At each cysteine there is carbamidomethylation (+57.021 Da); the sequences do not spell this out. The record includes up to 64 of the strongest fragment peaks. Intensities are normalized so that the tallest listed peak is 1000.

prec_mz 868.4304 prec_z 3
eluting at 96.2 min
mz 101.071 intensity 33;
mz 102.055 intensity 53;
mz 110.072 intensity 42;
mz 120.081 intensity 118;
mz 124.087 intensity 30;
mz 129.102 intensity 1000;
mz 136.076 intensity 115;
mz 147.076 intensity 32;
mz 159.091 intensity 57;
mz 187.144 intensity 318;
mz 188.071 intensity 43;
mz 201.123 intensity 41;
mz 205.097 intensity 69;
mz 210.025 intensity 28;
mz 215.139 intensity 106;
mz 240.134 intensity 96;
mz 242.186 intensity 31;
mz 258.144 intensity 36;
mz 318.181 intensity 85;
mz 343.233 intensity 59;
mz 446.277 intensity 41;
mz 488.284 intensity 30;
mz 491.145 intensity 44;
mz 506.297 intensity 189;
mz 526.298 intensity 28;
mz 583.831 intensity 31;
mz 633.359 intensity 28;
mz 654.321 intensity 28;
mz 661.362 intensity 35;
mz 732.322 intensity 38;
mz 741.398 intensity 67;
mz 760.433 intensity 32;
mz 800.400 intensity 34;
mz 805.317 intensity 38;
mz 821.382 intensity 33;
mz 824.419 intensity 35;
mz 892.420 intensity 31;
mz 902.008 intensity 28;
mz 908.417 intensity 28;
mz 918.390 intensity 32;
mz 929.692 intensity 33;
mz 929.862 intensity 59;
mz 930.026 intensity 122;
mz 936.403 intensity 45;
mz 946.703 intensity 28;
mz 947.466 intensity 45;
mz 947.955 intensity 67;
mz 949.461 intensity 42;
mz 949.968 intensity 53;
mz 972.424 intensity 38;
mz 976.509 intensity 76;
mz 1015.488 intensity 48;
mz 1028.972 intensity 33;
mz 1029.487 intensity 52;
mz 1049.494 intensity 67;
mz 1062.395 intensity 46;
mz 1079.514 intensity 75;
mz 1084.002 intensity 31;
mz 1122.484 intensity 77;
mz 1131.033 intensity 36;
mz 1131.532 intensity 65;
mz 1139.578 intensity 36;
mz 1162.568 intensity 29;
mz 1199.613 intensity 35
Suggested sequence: TLKYPIEHGIITN(deam)WDDMEKIW (confidence 0.95)
Mass error: -3.2 ppm
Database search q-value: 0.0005
Observed mass: 2602.269 Da
Order not shown by the fragments: T1-L2, P5-I11, T12-N13, M17-E18
Annotation:
mz 101.071 intensity 33 ?;
mz 102.055 intensity 53 imm E;
mz 110.072 intensity 42 imm H;
mz 120.081 intensity 118 ?;
mz 124.087 intensity 30 ?;
mz 129.102 intensity 1000 ?;
mz 136.076 intensity 115 imm Y;
mz 147.076 intensity 32 ?;
mz 159.091 intensity 57 imm W;
mz 187.144 intensity 318 a2;
mz 188.071 intensity 43 ?;
mz 201.123 intensity 41 ?;
mz 205.097 intensity 69 y1;
mz 210.025 intensity 28 ?;
mz 215.139 intensity 106 b2;
mz 240.134 intensity 96 ?;
mz 242.186 intensity 31 ?;
mz 258.144 intensity 36 ?;
mz 318.181 intensity 85 y2;
mz 343.233 intensity 59 b3;
mz 446.277 intensity 41 y3;
mz 488.284 intensity 30 b4-H2O;
mz 491.145 intensity 44 int(DDME);
mz 506.297 intensity 189 b4;
mz 526.298 intensity 28 ?;
mz 583.831 intensity 31 ?;
mz 633.359 intensity 28 b11^2+;
mz 654.321 intensity 28 ?;
mz 661.362 intensity 35 ?;
mz 732.322 intensity 38 ?;
mz 741.398 intensity 67 b13^2+;
mz 760.433 intensity 32 ?;
mz 800.400 intensity 34 ?;
mz 805.317 intensity 38 ?;
mz 821.382 intensity 33 y6;
mz 824.419 intensity 35 ?;
mz 892.420 intensity 31 ?;
mz 902.008 intensity 28 ?;
mz 908.417 intensity 28 ?;
mz 918.390 intensity 32 y7-H2O;
mz 929.692 intensity 33 ?;
mz 929.862 intensity 59 ?;
mz 930.026 intensity 122 ?;
mz 936.403 intensity 45 y7;
mz 946.703 intensity 28 ?;
mz 947.466 intensity 45 ?;
mz 947.955 intensity 67 ?;
mz 949.461 intensity 42 b16^2+;
mz 949.968 intensity 53 b16^2+ 13C;
mz 972.424 intensity 38 ?;
mz 976.509 intensity 76 ?;
mz 1015.488 intensity 48 ?;
mz 1028.972 intensity 33 ?;
mz 1029.487 intensity 52 ?;
mz 1049.494 intensity 67 y17^2+;
mz 1062.395 intensity 46 ?;
mz 1079.514 intensity 75 b18^2+;
mz 1084.002 intensity 31 ?;
mz 1122.484 intensity 77 y8;
mz 1131.033 intensity 36 y18^2+;
mz 1131.532 intensity 65 y18^2+ 13C;
mz 1139.578 intensity 36 ?;
mz 1162.568 intensity 29 ?;
mz 1199.613 intensity 35 ?

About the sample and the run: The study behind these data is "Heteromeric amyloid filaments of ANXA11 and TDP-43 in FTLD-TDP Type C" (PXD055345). The sample is from Homo sapiens. Sample details: material: prefrontal cortex, sarkosyl-insoluble filament extract; clinical group: FTLD-TDP type C; extract: sarkosyl-insoluble, chymotrypsin digest; fraction: 1. Proteins were digested with chymotrypsin. Peptides were fragmented with HCD and the spectra were recorded on Q Exactive Plus.